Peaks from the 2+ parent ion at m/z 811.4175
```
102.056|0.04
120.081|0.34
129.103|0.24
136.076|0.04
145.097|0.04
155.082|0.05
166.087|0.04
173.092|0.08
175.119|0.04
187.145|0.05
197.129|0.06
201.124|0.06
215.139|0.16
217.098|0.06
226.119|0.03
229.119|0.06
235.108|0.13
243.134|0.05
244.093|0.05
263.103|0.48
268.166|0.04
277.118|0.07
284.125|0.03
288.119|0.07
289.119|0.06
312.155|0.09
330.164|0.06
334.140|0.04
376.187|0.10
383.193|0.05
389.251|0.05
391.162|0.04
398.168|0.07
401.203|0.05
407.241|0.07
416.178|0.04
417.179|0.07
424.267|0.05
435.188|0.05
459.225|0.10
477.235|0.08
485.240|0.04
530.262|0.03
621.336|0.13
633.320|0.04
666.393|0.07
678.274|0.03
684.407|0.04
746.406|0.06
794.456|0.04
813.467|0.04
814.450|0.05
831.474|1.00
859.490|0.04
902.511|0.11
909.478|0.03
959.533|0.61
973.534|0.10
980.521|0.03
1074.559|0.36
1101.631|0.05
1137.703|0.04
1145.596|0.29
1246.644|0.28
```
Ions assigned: {"166.087": "y1", "621.336": "y5", "831.474": "y7", "902.511": "y8", "959.533": "y9", "1074.559": "y10", "1145.596": "y11", "1246.644": "y12", "263.103": "b2", "376.187": "b3", "477.235": "b4", "277.118": "y2-18", "813.467": "y7-18", "814.450": "y7-17", "459.225": "b4-18", "530.262": "b5-18", "235.108": "a2", "145.097": "internal TA-28", "155.082": "internal TA-18", "173.092": "internal TA", "187.145": "internal IT-28", "197.129": "internal IT-18", "201.124": "internal DI-28", "215.139": "internal IT", "226.119": "internal GAP", "229.119": "internal DI", "243.134": "internal IE", "244.093": "internal ADG", "268.166": "internal PLG", "288.119": "internal TAD", "312.155": "internal DIT-18", "330.164": "internal DIT", "401.203": "internal DITA", "424.267": "internal PLGR", "666.393": "internal PLGRIE", "102.056": "imm. E", "120.081": "imm. F"}
Match: FDITADGAPLGRIEF
Confidence: secure
Elemental formula: C74H112N18O23 | Matched intensity: 79% | Neutral mass: 1620.820 Da | Order taken from the database: F1-D2, P9-L10, G11-E14

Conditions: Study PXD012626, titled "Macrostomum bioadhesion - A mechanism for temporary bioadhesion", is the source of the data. Taxon: Macrostomum lignano. The sample: strain: DV1; material: tail tissue; extract: deglycosylated. Cleaved with Lys-N. Spectra from Q Exactive, fragmentation method HCD.